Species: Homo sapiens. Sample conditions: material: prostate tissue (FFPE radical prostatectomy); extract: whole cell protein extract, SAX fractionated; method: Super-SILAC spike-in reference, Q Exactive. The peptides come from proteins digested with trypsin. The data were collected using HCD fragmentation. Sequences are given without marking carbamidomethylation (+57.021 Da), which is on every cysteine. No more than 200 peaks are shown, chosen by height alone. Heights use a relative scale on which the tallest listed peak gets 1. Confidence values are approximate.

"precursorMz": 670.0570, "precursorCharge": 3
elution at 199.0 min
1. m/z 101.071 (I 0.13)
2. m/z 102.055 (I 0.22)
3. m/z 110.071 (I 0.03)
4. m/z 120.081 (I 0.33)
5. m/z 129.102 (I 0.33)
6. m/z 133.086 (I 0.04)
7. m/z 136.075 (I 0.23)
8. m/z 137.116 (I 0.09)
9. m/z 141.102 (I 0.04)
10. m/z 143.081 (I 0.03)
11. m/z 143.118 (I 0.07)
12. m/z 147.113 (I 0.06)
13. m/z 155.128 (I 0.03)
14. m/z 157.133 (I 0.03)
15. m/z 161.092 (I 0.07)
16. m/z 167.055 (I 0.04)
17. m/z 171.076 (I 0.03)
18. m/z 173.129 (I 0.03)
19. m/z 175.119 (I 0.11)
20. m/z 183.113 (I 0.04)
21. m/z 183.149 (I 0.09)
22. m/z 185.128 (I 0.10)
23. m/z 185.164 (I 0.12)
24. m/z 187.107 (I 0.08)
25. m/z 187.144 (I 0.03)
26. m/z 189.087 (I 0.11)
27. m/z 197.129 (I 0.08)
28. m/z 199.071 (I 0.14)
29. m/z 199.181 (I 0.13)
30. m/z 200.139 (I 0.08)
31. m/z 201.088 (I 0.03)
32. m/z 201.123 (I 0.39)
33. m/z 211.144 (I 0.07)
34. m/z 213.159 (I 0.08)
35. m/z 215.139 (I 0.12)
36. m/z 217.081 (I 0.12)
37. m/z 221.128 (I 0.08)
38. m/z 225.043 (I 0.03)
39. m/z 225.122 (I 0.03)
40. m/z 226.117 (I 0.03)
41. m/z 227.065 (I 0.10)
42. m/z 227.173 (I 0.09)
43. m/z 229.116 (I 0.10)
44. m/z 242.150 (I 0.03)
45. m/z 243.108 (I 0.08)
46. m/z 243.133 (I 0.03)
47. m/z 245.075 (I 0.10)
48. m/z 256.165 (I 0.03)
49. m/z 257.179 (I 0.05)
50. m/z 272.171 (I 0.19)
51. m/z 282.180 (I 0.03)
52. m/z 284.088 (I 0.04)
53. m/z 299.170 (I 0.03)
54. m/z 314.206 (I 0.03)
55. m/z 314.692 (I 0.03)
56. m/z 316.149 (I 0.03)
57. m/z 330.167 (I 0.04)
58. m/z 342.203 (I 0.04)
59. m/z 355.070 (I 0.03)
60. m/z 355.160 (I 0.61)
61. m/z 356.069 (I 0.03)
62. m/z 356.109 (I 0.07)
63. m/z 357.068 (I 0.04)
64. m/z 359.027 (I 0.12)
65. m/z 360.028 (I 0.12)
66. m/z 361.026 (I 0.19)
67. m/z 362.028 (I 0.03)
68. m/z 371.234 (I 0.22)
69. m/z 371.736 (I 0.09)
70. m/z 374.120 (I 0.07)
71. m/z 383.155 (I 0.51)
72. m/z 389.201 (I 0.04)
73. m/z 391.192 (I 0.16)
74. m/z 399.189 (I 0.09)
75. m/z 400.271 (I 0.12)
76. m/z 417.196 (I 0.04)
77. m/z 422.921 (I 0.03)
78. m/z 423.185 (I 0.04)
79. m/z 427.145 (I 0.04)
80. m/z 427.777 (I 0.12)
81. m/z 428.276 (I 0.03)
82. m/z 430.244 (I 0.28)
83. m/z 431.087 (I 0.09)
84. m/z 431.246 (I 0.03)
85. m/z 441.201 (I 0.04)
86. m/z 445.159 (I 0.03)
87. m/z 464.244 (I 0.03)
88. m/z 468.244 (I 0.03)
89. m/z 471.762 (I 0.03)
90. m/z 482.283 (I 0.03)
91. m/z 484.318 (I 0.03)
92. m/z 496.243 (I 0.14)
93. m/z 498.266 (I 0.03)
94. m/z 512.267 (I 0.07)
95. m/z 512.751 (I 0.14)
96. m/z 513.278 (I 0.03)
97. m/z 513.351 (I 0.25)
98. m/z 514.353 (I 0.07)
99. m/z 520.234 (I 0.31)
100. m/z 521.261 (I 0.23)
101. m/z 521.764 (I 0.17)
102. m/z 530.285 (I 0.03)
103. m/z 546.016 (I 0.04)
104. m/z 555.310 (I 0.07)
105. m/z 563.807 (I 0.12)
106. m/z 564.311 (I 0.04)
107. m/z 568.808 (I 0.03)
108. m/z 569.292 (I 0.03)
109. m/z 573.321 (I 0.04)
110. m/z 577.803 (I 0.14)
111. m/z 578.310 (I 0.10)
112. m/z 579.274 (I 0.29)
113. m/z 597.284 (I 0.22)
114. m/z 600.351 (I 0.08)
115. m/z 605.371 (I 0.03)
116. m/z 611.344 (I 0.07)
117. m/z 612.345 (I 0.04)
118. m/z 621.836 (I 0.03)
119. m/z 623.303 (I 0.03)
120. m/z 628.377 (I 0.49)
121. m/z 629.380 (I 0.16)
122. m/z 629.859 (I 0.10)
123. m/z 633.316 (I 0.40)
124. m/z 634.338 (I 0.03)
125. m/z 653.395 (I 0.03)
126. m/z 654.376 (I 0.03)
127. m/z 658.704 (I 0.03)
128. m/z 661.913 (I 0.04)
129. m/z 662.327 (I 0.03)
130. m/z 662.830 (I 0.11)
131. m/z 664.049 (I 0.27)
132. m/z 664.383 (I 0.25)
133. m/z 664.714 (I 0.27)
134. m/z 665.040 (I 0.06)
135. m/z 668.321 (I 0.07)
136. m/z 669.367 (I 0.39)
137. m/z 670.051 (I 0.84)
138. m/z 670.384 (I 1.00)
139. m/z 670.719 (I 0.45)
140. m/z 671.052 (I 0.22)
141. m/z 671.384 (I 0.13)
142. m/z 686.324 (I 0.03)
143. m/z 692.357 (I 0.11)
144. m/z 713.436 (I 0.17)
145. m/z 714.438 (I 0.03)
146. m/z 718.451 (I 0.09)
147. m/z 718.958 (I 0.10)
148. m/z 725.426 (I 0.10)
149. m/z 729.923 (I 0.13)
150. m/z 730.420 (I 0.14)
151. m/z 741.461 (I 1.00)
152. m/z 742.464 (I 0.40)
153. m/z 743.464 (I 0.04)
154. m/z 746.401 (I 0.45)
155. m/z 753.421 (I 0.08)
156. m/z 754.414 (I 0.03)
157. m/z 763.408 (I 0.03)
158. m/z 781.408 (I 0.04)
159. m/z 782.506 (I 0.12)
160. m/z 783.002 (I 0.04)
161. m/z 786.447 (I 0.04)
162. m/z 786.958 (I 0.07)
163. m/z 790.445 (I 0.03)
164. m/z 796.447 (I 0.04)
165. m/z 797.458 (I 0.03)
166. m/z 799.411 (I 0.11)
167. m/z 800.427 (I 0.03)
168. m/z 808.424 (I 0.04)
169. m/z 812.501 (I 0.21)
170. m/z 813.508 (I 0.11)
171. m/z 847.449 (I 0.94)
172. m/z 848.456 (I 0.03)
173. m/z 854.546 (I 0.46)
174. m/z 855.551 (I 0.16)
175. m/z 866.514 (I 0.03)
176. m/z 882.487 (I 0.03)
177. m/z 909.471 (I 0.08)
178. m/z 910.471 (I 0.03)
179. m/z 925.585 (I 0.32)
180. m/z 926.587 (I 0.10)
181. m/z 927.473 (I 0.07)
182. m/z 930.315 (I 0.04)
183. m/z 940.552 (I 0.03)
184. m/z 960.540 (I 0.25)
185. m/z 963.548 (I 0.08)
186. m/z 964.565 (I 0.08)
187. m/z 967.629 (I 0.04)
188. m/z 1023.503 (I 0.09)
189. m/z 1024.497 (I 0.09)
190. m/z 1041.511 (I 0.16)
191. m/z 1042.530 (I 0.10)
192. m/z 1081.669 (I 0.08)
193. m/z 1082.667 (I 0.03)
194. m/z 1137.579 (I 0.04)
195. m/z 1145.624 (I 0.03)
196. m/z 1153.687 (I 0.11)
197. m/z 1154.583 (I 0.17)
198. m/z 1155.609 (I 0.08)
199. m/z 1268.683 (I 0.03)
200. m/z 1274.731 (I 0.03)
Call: EDEAKLIQNLILDLKPR [secure, 99%]
Molecular formula: C89H154N24O28; Error: +6.3 ppm; Intensity explained: 44%; Cleavages seen: 15 of 16; Source protein: Unconventional myosin-Vc (MYO5C, Q9NQX4); Taxon: Homo sapiens; Measured neutral mass: 2007.149 Da; Residues the ladder does not order: E1-D2
Assignments: 175.119 = y1; 272.171 = y2; 400.271 = y3; 513.351 = y4; 257.179 = y4^2+; 628.377 = y5; 314.692 = y5^2+; 741.461 = y6; 371.234 = y6^2+; 854.546 = y7; 427.777 = y7^2+; 967.629 = y8; 484.318 = y8^2+; 1081.669 = y9; 605.371 = y10^2+; 661.913 = y11^2+; 718.451 = y12^2+; 782.506 = y13^2+; 245.075 = b2; 374.120 = b3; 445.159 = b4; 686.324 = b6; 799.411 = b7; 927.473 = b8; 464.244 = b8^2+; 1041.511 = b9; 521.261 = b9^2+; 577.803 = b10^2+; 634.338 = b11^2+; 611.344 = y5-NH3; 653.395 = y11-NH3^2+; 227.065 = b2-H2O; 356.109 = b3-H2O; 427.145 = b4-H2O; 668.321 = b6-H2O; 781.408 = b7-H2O; 909.471 = b8-H2O; 1023.503 = b9-H2O; 1024.497 = b9-NH3; 512.267 = b9-H2O^2+; 512.751 = b9-NH3^2+; 1137.579 = b10-NH3; 568.808 = b10-H2O^2+; 569.292 = b10-NH3^2+; 102.055 = a1; 217.081 = a2; 664.049 = prec-H2O^3+; 670.051 = prec^3+; 342.203 = internal ILD; 101.071 = imm(Q); 371.736 = y6^2+ M+1; 428.276 = y7^2+ M+1; 514.353 = y4 M+1; 521.764 = b9^2+ M+1; 612.345 = y5-NH3 M+1; 629.380 = y5 M+1; 664.383 = prec-H2O^3+ M+1; 664.714 = prec-H2O^3+ M+2; 670.384 = prec^3+ M+1; 670.719 = prec^3+ M+2; 671.052 = prec^3+ M+3; 718.958 = y12^2+ M+1; 742.464 = y6 M+1; 743.464 = y6 M+2; 783.002 = y13^2+ M+1; 855.551 = y7 M+1; 910.471 = b8-H2O M+1; 1082.667 = y9 M+1